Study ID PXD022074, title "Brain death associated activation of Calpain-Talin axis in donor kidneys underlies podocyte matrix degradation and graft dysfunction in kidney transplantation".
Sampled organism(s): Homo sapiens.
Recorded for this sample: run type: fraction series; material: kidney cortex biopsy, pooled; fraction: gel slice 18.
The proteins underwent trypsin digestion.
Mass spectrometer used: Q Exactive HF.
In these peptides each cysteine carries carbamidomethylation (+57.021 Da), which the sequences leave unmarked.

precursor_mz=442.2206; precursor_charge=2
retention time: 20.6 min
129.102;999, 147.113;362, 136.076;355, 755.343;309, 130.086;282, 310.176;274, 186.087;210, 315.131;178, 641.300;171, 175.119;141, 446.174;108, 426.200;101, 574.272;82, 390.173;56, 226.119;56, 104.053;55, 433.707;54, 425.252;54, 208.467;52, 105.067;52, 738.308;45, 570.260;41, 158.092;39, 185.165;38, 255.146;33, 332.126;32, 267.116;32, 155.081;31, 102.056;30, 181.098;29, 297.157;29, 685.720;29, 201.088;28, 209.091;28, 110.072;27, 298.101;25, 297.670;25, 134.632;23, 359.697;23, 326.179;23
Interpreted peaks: {"y1 +K": 147.113, "y2 +Y": 310.176, "y4 +EM": 570.260, "y5 +A": 641.300, "y6 +N": 755.343, "b5": 574.272, "y1-H2O": 129.102, "y1-NH3": 130.086, "y6-NH3": 738.308, "b2-NH3": 226.119, "b3-NH3": 297.157, "b4-NH3": 426.200, "precursor-NH3++": 433.707, "NA-CO internal": 158.092, "NA internal": 186.087, "AE internal": 201.088, "NAE internal": 315.131, "AEM internal": 332.126, "NAEM internal": 446.174, "immonium E": 102.056, "immonium M": 104.053, "immonium Y": 136.076}
Peptide call: KNAEMYK [99%]
Chemical formula: C38H62N10O12S | Monoisotopic mass: 882.4269 Da | Mass error: -0.3 ppm | Protein: MICOS complex subunit MIC25 (CHCHD6, Q9BRQ6) | Organism: Homo sapiens | Residues whose order the peaks leave open: E4-M5